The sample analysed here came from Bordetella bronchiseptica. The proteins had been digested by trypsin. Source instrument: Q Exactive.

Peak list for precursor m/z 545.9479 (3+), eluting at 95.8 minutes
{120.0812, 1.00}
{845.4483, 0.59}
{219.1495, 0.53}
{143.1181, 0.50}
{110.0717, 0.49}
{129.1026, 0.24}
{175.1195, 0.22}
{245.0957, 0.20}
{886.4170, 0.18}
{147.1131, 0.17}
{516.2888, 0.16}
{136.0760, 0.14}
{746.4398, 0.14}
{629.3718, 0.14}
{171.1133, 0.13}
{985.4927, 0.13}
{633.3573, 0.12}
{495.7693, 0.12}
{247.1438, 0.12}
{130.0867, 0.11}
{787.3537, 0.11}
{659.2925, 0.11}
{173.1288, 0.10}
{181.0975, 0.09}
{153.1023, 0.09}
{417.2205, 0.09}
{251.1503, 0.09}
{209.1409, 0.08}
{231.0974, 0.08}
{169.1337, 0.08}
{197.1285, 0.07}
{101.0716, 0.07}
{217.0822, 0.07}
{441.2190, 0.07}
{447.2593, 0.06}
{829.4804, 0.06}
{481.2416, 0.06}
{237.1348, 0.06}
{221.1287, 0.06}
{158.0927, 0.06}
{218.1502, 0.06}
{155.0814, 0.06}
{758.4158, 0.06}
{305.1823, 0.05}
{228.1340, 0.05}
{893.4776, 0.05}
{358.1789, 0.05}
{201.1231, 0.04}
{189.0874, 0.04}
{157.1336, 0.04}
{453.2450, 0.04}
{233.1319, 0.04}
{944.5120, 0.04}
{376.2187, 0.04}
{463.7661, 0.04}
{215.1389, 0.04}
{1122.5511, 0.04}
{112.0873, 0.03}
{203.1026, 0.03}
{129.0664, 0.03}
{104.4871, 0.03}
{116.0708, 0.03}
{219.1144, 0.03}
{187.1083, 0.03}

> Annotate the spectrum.
175.1195: y1 +R; 441.2190: y3 +HE; 659.2925: y5 +SM; 787.3537: y6 +Q; 886.4170: y7 +V; 985.4927: y8 +V; 1122.5511: y9 +H; 171.1133: b2 +GL; 158.0927: y1-NH3; 153.1023: b2-H2O; 143.1181: a2; 481.2416: int. TELH; 101.0716: Q immonium; 110.0717: H immonium; 112.0873: R-NH3 immonium

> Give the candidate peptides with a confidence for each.
GLTELHVVQSMHER [0.99]

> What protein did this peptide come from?
Cytokinin riboside 5'-monophosphate phosphoribohydrolase (L490_5104, A0ABR4RGP3), residues 79 to 92.

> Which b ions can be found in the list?
b2.

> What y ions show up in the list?
y1, y3, y5, y6, y7, y8 and y9.

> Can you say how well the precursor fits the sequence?
From the calculated m/z, 545.9472, an error of +1.2 ppm follows.